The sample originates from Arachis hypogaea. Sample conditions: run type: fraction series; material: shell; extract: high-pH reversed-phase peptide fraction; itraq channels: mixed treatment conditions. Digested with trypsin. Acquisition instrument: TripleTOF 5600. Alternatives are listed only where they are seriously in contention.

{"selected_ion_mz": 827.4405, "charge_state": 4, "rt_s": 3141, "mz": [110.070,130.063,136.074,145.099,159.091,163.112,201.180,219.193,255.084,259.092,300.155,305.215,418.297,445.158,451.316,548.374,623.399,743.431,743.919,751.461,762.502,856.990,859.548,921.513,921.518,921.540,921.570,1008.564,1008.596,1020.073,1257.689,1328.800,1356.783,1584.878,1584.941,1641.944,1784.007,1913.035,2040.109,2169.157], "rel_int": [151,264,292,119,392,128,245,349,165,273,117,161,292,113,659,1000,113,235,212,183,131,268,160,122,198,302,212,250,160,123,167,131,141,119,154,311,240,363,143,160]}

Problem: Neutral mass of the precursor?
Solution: Neutral mass: 3305.733 Da; formula: (m/z − 1.00728) × 4.

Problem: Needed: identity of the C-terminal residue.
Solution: Lysine, i.e. K.

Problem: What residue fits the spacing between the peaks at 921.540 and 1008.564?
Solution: That is a gap of 87.024, so it matches serine (S) (residue mass 87.032).

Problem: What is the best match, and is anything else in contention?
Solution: (itraq8)-LITQVHGFGVEVGAAEWSISPFEPK(itraq8) (very high)

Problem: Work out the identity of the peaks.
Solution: imm. H at 110.07, imm. W at 159.09, cleaved tag at 305.22, b1 at 418.30, y1 at 451.32, y2 at 548.37, b11++ at 743.43, b14++ at 856.99, b5 at 859.55, y5 at 921.54, y6 at 1008.56, a10 at 1328.80, b10 at 1356.78, b12 at 1584.88, b13 at 1641.94, b15 at 1784.01, b16 at 1913.04, b18-NH3 at 2169.16